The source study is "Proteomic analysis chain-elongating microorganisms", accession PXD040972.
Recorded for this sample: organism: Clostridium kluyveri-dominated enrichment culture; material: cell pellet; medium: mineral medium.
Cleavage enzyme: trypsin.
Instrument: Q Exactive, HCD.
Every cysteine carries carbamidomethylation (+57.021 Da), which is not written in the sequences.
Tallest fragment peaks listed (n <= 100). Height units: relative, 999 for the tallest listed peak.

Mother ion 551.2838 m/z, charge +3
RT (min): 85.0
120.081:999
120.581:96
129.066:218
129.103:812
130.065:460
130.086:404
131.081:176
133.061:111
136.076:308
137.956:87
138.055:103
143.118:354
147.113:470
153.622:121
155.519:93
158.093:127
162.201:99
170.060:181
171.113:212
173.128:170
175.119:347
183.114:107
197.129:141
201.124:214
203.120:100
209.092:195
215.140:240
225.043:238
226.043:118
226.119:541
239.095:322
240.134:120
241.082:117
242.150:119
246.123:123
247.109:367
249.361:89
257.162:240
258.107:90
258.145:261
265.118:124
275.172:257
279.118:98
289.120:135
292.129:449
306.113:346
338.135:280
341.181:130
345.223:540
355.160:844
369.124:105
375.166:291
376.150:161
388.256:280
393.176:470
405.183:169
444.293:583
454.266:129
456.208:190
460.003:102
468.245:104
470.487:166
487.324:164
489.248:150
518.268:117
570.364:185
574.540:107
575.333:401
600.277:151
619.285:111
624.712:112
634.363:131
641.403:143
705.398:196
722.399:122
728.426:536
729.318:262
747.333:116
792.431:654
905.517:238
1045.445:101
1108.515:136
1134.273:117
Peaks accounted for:
y1-H2O	129.103
y1-NH3	130.086
imm(Y)	136.076
y1	147.113
y2-H2O	257.162
y2-NH3	258.145
y2	275.172
b2	292.129
int SAM(ox)	306.113
int PQE	355.160
b3-H2O	375.166
b3-NH3	376.150
y3	388.256
b3	393.176
int SAM(ox)V	405.183
int TPQE	456.208
int PQEI	468.245
y4	487.324
y5-CH4SO	570.364
b5-H2O	600.277
y5	634.363
y6-CH4SO	641.403
y6	705.398
y7-CH4SO	728.426
b6-H2O	729.318
b6	747.333
y7	792.431
y8	905.517
Assignment: QYTPQEISAM(ox)VLQK (prob. 0.99)
Calculated mass: 1650.8287 Da | Precursor error: +0.5 ppm | Explained intensity: 44% | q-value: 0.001 | Precursor neutral mass: 1650.830 Da | Residues the ladder does not order: Q1-Y2, P4-E6